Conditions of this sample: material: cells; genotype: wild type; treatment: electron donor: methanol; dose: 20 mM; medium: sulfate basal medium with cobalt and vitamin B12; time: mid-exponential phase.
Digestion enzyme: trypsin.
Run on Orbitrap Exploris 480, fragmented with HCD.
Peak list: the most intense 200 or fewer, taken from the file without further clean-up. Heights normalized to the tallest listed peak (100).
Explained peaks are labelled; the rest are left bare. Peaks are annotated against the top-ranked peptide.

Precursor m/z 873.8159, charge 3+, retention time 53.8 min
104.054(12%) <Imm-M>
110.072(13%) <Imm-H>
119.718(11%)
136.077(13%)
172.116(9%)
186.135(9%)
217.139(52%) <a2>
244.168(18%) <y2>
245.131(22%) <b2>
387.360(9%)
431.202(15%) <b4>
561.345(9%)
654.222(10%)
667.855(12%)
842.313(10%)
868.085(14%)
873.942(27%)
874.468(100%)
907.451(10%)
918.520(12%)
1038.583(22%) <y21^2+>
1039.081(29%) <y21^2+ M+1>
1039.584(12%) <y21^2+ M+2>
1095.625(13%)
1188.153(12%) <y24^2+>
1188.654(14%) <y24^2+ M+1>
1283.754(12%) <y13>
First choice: MLADLGAIVDEAHGFGTPVLALIAPK
Probability correct: 60%
Alternative assignments: n/a